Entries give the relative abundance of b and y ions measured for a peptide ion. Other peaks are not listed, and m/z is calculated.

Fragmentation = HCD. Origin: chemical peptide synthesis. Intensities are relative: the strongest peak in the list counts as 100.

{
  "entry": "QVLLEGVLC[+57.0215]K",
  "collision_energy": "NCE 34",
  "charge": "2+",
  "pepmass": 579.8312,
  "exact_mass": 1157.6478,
  "mz_values": [147.11,228.13,307.14,341.22,420.23,576.32,705.36,818.44,931.53],
  "intensity_values": [78,80,100,22,79,92,94,71,90],
  "annotation": ["y1","b2","y2","b3","y3","y5","y6","y7","y8"]
}

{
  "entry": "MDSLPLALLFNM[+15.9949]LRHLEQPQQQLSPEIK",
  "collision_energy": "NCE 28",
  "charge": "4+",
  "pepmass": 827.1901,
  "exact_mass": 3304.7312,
  "mz_values": [147.11,247.07,260.20,334.11,447.19,486.29,535.80,573.32,584.32,648.35,686.41,728.36,814.47,822.44,841.45,860.13,883.81,884.97,915.99,921.51,941.51,942.53,953.86,954.53,972.54,991.55,1020.56,1046.05,1053.88,1070.06,1070.58,1103.08,1118.58,1167.64,1176.61,1233.15,1289.69,1295.70,1325.21,1424.74],
  "intensity_values": [12,56,17,60,6,29,2,18,19,2,15,2,10,6,2,3,6,2,4,6,3,14,66,100,5,8,5,3,3,3,5,9,3,20,14,9,7,3,7,3],
  "annotation": ["y1","b2","y2","b3","b4","y4","y9 2+","y5","y10 2+","y11 2+","y6","b7","y7","y20 3+","b8","y21 3+","y22 3+","b15 2+","y15 2+","y23 3+","b16 2+","y8","y24 3+","b9","y16 2+","y25 3+","y26 3+","y17 2+","b27 3+","b18 2+","y9","y18 2+","b19 2+","y10","y19 2+","y20 2+","y21 2+","y11","y22 2+","y12"]
}

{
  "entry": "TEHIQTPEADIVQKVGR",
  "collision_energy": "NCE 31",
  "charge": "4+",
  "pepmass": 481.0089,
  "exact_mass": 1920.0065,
  "mz_values": [175.12,231.10,232.14,294.18,305.15,331.21,343.72,355.68,368.16,400.26,404.56,438.25,457.77,459.30,481.24,493.29,557.81,587.36,606.34,609.30,656.86,686.43,710.35,799.51,914.54,985.58,1114.62],
  "intensity_values": [2,5,13,2,11,18,8,5,43,14,56,1,16,22,29,40,27,35,100,30,3,30,15,10,11,17,4],
  "annotation": ["y1","b2","y2","y5 2+","b5 2+","y3","y6 2+","b6 2+","b3","y7 2+","y11 3+","y12 3+","y8 2+","y4","b4","y9 2+","y10 2+","y5","y11 2+","b5","y12 2+","y6","b6","y7","y8","y9","y10"]
}

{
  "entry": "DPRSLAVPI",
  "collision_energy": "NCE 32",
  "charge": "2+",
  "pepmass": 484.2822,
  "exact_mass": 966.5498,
  "mz_values": [132.10,213.09,229.15,320.67,328.22,370.21,418.73,569.30,640.34,739.41],
  "intensity_values": [1,1,100,1,1,1,1,1,10,14],
  "annotation": ["y1","b2","y2","b6 2+","y3","b7 2+","b8 2+","b5","b6","b7"]
}

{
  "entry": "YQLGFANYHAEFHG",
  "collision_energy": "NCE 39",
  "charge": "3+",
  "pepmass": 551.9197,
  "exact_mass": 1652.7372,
  "mz_values": [213.10,292.13,349.16,360.17,430.69,487.71,489.21,523.23,560.25,625.27,697.31,860.37,974.41,1045.45],
  "intensity_values": [100,67,23,31,6,11,25,13,47,7,45,12,12,12],
  "annotation": ["y2","b2","y6 2+","y3","y7 2+","y8 2+","y4","y9 2+","y5","y11 2+","y6","y7","y8","y9"]
}